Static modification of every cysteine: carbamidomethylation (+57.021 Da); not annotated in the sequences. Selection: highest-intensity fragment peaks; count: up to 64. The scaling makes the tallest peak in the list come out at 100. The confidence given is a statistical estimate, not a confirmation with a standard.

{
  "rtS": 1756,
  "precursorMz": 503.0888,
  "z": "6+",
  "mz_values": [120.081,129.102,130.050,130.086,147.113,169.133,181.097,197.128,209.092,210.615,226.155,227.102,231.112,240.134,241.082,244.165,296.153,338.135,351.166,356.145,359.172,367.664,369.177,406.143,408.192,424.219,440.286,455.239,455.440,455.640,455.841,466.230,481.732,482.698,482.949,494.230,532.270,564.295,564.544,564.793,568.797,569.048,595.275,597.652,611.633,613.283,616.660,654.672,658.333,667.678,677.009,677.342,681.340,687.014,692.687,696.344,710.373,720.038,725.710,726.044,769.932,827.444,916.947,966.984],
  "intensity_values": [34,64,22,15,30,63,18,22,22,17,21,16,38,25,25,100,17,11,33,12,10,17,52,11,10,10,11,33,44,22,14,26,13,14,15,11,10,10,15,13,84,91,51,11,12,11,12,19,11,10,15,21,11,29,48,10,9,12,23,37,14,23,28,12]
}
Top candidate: EKEPEEPVNNGHDAEVERKEEKPVPK
Match confidence: 90%
Precursor error: +3.4 ppm; Matched intensity: 39%; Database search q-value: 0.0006; Species: Trichoplusia ni
Labelled peaks:
129.10,y(1)-H2O
130.09,y(1)-NH3
147.11,y(1)
226.16,y(2)-H2O
240.13,b(2)-H2O
244.17,y(2)
338.14,internal EPE-H2O
356.15,internal EPE
369.18,b(3)-H2O
440.29,y(4)
466.23,b(4)-H2O
595.28,b(5)-H2O
597.65,y(15) 3+
613.28,b(5)
616.66,y(16) 3+
654.67,y(17) 3+
692.69,y(18) 3+
725.71,y(19) 3+
726.04,y(19) 3+ isotope
769.93,y(13) 2+
827.44,y(14) 2+

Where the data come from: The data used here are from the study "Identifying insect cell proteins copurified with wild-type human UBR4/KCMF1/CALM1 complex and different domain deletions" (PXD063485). Origin (species): Trichoplusia ni. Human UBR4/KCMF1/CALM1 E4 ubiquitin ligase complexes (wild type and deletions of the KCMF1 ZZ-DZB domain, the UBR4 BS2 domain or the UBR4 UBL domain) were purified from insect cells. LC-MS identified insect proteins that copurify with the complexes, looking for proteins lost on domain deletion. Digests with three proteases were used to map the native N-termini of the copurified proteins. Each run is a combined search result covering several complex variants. Protease: trypsin. MS2 spectra: HCD, acquired on Orbitrap Exploris 480.